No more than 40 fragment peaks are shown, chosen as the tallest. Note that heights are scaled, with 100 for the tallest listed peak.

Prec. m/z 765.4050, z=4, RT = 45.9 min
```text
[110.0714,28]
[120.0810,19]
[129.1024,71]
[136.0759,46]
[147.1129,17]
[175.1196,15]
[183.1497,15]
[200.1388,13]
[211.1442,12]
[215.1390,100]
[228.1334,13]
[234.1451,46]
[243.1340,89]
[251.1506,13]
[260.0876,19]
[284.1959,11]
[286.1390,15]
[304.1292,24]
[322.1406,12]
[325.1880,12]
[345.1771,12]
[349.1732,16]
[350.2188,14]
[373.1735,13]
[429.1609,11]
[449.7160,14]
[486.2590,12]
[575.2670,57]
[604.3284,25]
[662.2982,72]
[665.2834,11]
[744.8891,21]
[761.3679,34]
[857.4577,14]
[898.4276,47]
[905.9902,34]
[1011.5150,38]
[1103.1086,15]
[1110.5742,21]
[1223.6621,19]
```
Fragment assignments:
147.1129  y1
234.1451  y2
349.1732  y3
575.2670  y5
662.2982  y6
761.3679  y7
898.4276  y8
449.7160  y8(2+)
1011.5150  y9
1110.5742  y10
1223.6621  y11
243.1340  b2
129.1024  y1-H2O
215.1390  a2
200.1388  int NL-CO
228.1334  int NL
251.1506  int IH
260.0876  int SDG
284.1959  int GIL
286.1390  int DGI
304.1292  int YSA-H2O
322.1406  int YSA
345.1771  int GVST
350.2188  int VIH
373.1735  int LSDG
429.1609  int SPED
110.0714  H immonium
136.0759  Y immonium
First choice: IEYSALKGVSTSNLSDGILVIHVSPEDSK
Chance of being right: 90%
Competing matches: none in contention
Modified residues: none; Formula: C134H220N34O47; Calculated mass: 3057.5870 Da; Order not shown by the fragments: I1-E2, Y3-I18, P25-E26

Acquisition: Recorded for this sample: run type: standard. The technique used to fragment the peptides was HCD. Sample: chemically synthesised peptides.